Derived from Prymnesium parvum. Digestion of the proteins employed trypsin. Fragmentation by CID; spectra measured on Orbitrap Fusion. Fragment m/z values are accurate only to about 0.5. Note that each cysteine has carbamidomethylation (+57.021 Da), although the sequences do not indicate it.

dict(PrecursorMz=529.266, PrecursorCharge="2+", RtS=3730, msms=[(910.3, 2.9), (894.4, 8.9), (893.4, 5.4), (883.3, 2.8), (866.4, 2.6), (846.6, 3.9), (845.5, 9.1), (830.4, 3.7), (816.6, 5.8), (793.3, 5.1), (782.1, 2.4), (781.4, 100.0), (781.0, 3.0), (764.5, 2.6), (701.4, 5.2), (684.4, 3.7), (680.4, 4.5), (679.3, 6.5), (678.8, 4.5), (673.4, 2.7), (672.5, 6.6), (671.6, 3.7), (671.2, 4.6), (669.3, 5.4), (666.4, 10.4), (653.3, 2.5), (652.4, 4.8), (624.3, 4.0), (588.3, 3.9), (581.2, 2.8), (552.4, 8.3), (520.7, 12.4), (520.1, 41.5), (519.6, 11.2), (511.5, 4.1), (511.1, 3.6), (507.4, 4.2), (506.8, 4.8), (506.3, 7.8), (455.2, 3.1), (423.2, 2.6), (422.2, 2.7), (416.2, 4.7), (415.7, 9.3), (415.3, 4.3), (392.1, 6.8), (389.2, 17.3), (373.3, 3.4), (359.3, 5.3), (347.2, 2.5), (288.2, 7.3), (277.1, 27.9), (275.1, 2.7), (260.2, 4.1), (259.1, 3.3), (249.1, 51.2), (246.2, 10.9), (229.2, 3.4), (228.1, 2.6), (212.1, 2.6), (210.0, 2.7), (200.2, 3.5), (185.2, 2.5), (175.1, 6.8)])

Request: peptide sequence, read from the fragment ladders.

Precursor: m/z 529.266; charge: 2+; neutral mass: 1056.517 Da.

The y-ion series, read from the C-terminus, with a start of 19.018 (water plus a proton):
y1 175.1: +156.1 = R
y2 288.2: +113.1 = L/I
y3 389.2: +101.0 = T
y4 552.4: +163.2 = Y
y5 666.4: +114.0 = N
y6 781.4: +115.0 = D
y7 894.4: +113.0 = L/I
The last y ion falls 163.1 short of MH+, which corresponds to Y

b ladder as read from the N-terminus, with a proton (1.007) as the base:
b2 277.1: +276.1 = a gap that could be E + F, or E + M(+15.99), or L/I + Y
b3 392.1: +115.0 = D
b4 506.3: +114.2 = N
b5 669.3: +163.0 = Y
b7 883.3: +214.0 = a gap that could be D + V, or L/I + T
Whole peptide (MH+, less water) minus the last b ion: 156.2 = R

The peptide assignment is YLDNYTIR, for which the calculated mass is 1056.524 Da. The masses do not tell L from I, so that choice is not read from the ladders.

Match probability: 99%
Fragment annotation:
175.1 y1
249.1 a2
259.1 b2-18
277.1 b2
288.2 y2
389.2 y3
392.1 b3
506.3 b4
520.1 precursor-18^2
552.4 y4
666.4 y5
669.3 b5
781.4 y6
866.4 b7-17
883.3 b7
894.4 y7